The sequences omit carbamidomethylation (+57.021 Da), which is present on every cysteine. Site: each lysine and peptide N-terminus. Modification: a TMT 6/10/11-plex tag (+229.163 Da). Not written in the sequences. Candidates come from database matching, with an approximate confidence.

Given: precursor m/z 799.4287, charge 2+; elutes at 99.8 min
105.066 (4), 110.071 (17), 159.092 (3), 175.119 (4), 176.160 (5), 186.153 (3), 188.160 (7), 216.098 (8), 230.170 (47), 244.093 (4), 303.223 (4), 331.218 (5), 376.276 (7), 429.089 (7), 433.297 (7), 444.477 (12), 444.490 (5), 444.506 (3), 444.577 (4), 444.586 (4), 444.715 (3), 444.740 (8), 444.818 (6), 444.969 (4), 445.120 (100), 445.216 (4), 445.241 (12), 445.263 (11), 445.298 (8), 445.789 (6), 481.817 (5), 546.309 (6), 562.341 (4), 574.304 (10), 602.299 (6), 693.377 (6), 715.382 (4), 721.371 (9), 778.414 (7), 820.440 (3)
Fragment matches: 376.276 -> y1+, 433.297 -> y2+, 562.341 -> y3+, 778.414 -> y5+, 331.218 -> b1+, 445.263 -> b2+, 574.304 -> b3+, 721.371 -> b4+, 820.440 -> b5+, 303.223 -> a1+, 546.309 -> a3+, 693.377 -> a4+, 230.170 -> cleaved tag
Best hit: TNEFVSEEGK
Match probability: 99%
Mods: only the fixed ones; Molecular formula: C64[13C]8H114N14[15N]2O24; Calculated mass: 1596.8401 Da; Precursor error: +1.7 ppm; Backbone bonds with an ion: 8 of 9; From protein: Mucin-6 (MUC6, Q6W4X9); Position in protein: 184-193; Protein's organism: Homo sapiens; Neutral mass: 1596.843 Da; Residues whose order the peaks leave open: S6-E7

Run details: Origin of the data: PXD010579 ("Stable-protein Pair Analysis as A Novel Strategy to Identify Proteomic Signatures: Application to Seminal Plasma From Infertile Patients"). Derived from Homo sapiens. The study sought seminal plasma proteome signatures of infertile men grouped by semen parameters (normozoospermic, asthenozoospermic, oligozoospermic, azoospermic; 4 each). It used TMT 10-plex quantification in two multiplex pools, each with 8 patient samples plus a pooled internal control, and analysed stable-protein pairs. The single deposited run is one multiplexed pool mixing several patient groups. Digestion was done with trypsin. MS2 spectra: HCD, acquired on LTQ Orbitrap Velos.